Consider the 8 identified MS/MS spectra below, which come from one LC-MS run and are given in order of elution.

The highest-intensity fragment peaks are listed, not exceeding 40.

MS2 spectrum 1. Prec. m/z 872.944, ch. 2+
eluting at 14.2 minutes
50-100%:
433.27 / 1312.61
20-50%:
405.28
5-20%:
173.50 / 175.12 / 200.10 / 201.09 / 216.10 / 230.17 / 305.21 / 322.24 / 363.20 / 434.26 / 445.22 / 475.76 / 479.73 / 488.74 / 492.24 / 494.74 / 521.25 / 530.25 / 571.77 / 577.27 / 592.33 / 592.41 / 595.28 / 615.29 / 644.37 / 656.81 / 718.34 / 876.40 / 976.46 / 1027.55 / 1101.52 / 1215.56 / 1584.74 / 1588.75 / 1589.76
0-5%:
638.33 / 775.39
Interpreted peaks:
175.12: y1 +R
363.20: y3 +TS
492.24: y4 +E
718.34: y6 +PE
876.40: y8 +GT
1101.52: y10 +PQ
1215.56: y12 +GG
1312.61: y13 +P
656.81: y13++
433.27: b1 +(+304.21)-Q
644.37: b4 +PGG
1027.55: b8
405.28: a1
305.21: intact tag
Sequence: (+304.21)-QPGGPQGTPEETSR, almost certain, 99%
Mods: a TMTpro tag on the N-terminus | Chemical formula: C66[13C]7H118N20[15N]2O27 | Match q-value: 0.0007 | Protein: Transmembrane protein 143 (Tmem143, D3ZSD8) | Organism: Rattus norvegicus | Neutral mass: 1743.873 Da

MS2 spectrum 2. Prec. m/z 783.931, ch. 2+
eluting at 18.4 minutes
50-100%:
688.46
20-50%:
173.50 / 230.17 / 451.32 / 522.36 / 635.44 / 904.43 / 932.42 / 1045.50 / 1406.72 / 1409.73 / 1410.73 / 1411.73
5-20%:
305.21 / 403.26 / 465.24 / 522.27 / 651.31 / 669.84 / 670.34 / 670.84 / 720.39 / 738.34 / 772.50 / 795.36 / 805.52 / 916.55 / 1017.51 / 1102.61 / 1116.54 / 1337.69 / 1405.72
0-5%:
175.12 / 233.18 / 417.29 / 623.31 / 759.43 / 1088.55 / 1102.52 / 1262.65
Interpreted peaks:
451.32: y1 +K(+304.21)
522.36: y2 +A
635.44: y3 +L
772.50: y4 +H
916.55: y6 +SG
1102.61: y8 +GE
465.24: b1 +(+304.21)-C(+57.02)
522.27: b2 +G
651.31: b3 +E
738.34: b4 +S
795.36: b5 +G
932.42: b6 +H
1045.50: b7 +L
1116.54: b8 +A
623.31: a3
904.43: a6
1017.51: a7
1088.55: a8
305.21: intact tag
Sequence: (+304.21)-C(+57.02)GESGHLAK(+304.21), almost certain, 99%
Mods: a TMTpro tag on the N-terminus, carbamidomethylation on C1 and a TMTpro tag on K9 | Chemical formula: C54[13C]14H113N15[15N]4O20S | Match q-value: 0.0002 | Neutral mass: 1565.847 Da

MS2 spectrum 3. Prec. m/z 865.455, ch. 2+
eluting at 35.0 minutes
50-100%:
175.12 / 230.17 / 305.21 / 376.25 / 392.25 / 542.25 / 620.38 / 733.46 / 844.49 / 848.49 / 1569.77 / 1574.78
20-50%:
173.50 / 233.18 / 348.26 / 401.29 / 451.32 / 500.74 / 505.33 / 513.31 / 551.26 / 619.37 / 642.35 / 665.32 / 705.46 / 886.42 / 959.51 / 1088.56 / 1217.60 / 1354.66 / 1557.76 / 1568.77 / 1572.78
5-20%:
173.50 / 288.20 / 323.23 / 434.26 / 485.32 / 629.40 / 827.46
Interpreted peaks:
175.12: y1 +R
288.20: y2 +L
401.29: y3 +L
629.40: y5 +VE
844.49: y7 +NT
959.51: y8 +D
1088.56: y9 +E
1217.60: y10 +E
1354.66: y11 +H
376.25: b1 +(+304.21)-A
513.31: b2 +H
642.35: b3 +E
886.42: b5 +ED
500.74: b6++ +N
551.26: b7++ +T
665.32: b9++ +VE
827.46: y7-NH3
542.25: b7-H2O++
348.26: a1
485.32: a2
305.21: intact tag
Sequence: (+304.21)-AHEEDNTVELLR, almost certain, 99%
Mods: a TMTpro tag on the N-terminus | Chemical formula: C67[13C]7H121N19[15N]2O26 | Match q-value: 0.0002 | Protein: N-acetylaspartate synthetase (Nat8l, D3ZVU9) | Organism: Rattus norvegicus | Neutral mass: 1728.895 Da

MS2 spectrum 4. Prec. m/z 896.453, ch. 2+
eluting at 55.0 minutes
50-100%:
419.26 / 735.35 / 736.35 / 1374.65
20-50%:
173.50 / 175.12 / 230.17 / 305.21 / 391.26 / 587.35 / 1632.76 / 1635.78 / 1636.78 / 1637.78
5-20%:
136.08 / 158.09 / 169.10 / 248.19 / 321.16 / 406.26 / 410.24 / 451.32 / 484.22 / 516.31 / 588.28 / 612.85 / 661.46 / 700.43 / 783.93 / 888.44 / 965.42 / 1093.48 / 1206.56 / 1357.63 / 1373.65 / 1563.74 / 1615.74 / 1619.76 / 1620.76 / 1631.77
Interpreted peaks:
175.12: y1 +R
588.28: y4 +SYY
735.35: y5 +F
1373.65: y11
419.26: b1 +(+304.21)-N
516.31: b2 +P
587.35: b3 +A
700.43: b4 +I
158.09: y1-NH3
321.16: y2-NH3
484.22: y3-NH3
391.26: a1
169.10: internal-PA
410.24: internal-PAIQ
136.08: immonium Y
305.21: intact tag
Sequence: (+304.21)-NPAIQNDFSYYR, almost certain, 99%
Mods: a TMTpro tag on the N-terminus | Chemical formula: C75[13C]7H119N19[15N]2O24 | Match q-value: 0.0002 | Neutral mass: 1790.891 Da

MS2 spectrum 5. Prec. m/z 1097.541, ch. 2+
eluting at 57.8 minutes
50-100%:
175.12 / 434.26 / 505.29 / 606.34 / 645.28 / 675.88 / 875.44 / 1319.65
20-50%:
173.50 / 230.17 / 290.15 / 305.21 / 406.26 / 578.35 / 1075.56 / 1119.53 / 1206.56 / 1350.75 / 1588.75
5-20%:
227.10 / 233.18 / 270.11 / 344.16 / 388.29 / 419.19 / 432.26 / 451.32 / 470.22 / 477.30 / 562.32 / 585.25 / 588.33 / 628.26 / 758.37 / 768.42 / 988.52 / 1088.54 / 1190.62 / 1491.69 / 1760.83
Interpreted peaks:
175.12: y1 +R
290.15: y2 +D
419.19: y3 +E
645.28: y5 +PE
758.37: y6 +I
1119.53: y9 +PYT
1206.56: y10 +S
1319.65: y11 +I
1491.69: y13 +GD
1588.75: y14 +P
1760.83: y16 +AT
434.26: b1 +(+304.21)-E
505.29: b2 +A
606.34: b3 +T
875.44: b6 +PGD
988.52: b7 +I
1075.56: b8 +S
628.26: y5-NH3
588.33: b3-H2O
406.26: a1
477.30: a2
578.35: a3
1088.54: precursor-H2O++
227.10: internal-PE
270.11: internal-PGD
470.22: internal-PGDIS
305.21: intact tag
Sequence: (+304.21)-EATPGDISPYTIPEEDR, almost certain, 99%
Mods: a TMTpro tag on the N-terminus | Chemical formula: C89[13C]7H149N21[15N]2O35 | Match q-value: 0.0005 | Neutral mass: 2193.067 Da

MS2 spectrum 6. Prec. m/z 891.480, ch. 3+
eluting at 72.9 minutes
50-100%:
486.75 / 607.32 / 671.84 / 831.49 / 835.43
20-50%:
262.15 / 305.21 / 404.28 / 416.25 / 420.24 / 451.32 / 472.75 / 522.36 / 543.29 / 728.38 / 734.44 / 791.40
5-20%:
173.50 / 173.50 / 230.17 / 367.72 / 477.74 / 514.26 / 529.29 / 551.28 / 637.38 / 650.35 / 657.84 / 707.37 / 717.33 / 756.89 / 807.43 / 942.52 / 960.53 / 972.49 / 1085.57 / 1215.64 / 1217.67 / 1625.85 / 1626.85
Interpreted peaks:
451.32: y1 +K(+304.21)
522.36: y2 +A
637.38: y3 +D
734.44: y4 +P
367.72: y4++
831.49: y5 +P
416.25: y5++
960.53: y6 +E
1217.67: y9 +GSI
420.24: b1 +(+304.21)-D
551.28: b2 +M
650.35: b3 +V
707.37: b4 +G
835.43: b5 +Q
972.49: b6 +H
486.75: b6++
1085.57: b7 +L
543.29: b7++
607.32: b8++ +Q
671.84: b9++ +E
728.38: b10++ +I
756.89: b11++ +G
942.52: y6-H2O
477.74: b6-H2O++
791.40: b12-H2O++
807.43: a5
305.21: intact tag
Sequence: (+304.21)-DMVGQHLQEIGSIEPPDAK(+304.21), almost certain, 99%
Mods: a TMTpro tag on the N-terminus and a TMTpro tag on K19 | Chemical formula: C104[13C]14H192N26[15N]4O37S | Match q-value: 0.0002 | Protein: Sad1 and UNC84 domain containing 1 (Sun1, A0A8I6A5F2) | Organism: Rattus norvegicus | Neutral mass: 2671.418 Da

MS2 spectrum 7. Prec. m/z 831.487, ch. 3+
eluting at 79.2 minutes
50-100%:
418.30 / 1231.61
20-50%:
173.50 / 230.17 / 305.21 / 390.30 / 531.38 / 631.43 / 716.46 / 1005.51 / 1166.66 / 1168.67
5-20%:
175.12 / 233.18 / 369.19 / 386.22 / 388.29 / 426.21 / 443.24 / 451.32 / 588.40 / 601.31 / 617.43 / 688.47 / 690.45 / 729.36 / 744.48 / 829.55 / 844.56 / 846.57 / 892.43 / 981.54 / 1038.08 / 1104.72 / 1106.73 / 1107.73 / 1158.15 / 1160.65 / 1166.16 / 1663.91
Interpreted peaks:
175.12: y1 +R
386.22: y4 +PGG
443.24: y5 +G
601.31: y7 +GT
729.36: y8 +Q
892.43: y9 +Y
1005.51: y10 +L
1231.61: y12 +PE
1663.91: y13 +K(+304.21)
981.54: y16++ +GQI
1038.08: y17++ +I
418.30: b1 +(+304.21)-L
531.38: b2 +I
588.40: b3 +G
716.46: b4 +Q
829.55: b5 +I
631.43: b6++ +K(+304.21)
744.48: b8++ +PE
369.19: y4-NH3
426.21: y5-NH3
390.30: a1
688.47: a4
305.21: intact tag
Sequence: (+304.21)-LIGQIK(+304.21)PELYQGTGPGGR, almost certain, 99%
Mods: a TMTpro tag on the N-terminus and a TMTpro tag on K6 | Chemical formula: C100[13C]14H188N26[15N]4O31 | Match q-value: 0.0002 | Protein: Synaptotagmin-3 (Syt3, P40748) | Organism: Rattus norvegicus | Neutral mass: 2491.439 Da

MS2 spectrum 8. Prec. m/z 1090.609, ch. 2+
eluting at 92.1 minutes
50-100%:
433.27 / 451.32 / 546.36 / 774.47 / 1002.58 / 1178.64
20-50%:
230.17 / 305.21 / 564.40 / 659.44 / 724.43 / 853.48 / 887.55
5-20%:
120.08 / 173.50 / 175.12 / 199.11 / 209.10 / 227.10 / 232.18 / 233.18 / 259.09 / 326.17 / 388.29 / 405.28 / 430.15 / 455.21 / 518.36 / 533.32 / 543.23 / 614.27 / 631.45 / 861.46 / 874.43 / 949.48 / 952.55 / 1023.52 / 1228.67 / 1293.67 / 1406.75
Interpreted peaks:
451.32: y1 +K(+304.21)
564.40: y2 +L
724.43: y3 +C(+57.02)
853.48: y4 +E
952.55: y5 +V
1178.64: y7 +PE
1293.67: y8 +D
1406.75: y9 +L
433.27: b1 +(+304.21)-Q
546.36: b2 +L
659.44: b3 +L
774.47: b4 +D
887.55: b5 +L
1002.58: b6 +D
1228.67: b8 +PE
405.28: a1
518.36: a2
631.45: a3
199.11: internal-PE-CO
227.10: internal-PE
326.17: internal-LDP
455.21: internal-LDPE
305.21: intact tag
Sequence: (+304.21)-QLLDLDPEVEC(+57.02)LK(+304.21), almost certain, 99%
Mods: a TMTpro tag on the N-terminus, carbamidomethylation on C11 and a TMTpro tag on K13 | Chemical formula: C84[13C]14H164N18[15N]4O30S | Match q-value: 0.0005 | Protein: Golgi phosphoprotein 3 (Golph3, Q9ERE4) | Organism: Rattus norvegicus | Neutral mass: 2179.203 Da

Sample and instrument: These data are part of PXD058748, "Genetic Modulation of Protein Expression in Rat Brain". The analysed material came from Rattus norvegicus. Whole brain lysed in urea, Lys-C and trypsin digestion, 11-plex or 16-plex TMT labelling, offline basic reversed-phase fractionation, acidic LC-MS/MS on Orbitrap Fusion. Proteins were cut into peptides with trypsin. Precursors were fragmented using HCD; instrument: Orbitrap Fusion.